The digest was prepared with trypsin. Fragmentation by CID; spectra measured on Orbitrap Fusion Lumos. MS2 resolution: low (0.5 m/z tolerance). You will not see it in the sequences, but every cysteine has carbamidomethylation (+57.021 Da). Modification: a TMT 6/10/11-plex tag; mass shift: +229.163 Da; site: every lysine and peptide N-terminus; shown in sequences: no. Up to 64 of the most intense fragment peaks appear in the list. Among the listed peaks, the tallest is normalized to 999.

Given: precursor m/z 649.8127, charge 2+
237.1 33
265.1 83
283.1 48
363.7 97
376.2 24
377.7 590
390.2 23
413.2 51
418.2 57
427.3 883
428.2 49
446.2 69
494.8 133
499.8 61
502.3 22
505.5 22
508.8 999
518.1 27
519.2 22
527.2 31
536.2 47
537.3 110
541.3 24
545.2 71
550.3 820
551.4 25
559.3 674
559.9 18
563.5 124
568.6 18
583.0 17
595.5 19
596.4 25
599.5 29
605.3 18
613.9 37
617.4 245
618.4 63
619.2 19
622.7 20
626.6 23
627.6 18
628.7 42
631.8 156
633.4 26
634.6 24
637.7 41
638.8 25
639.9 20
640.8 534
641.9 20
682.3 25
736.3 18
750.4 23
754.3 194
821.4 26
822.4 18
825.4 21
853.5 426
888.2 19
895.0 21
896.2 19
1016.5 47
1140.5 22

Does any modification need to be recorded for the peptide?
No.

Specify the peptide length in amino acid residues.
10 residues in total.

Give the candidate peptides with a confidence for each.
GASGDHVYTY, confident

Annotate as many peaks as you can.
283.1,y2
446.2,y3
545.2,y4
682.3,y5
502.3,b4
617.4,b5
754.3,b6
377.7,b6^2+
853.5,b7
1016.5,b8
508.8,b8^2+
559.3,b9^2+
265.1,y2-H2O
527.2,y4-H2O
736.3,b6-H2O
427.3,b3-H2O or b7^2+
640.8,precursor-H2O^2+
618.4,b5 M+1

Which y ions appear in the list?
y2, y3, y4 and y5.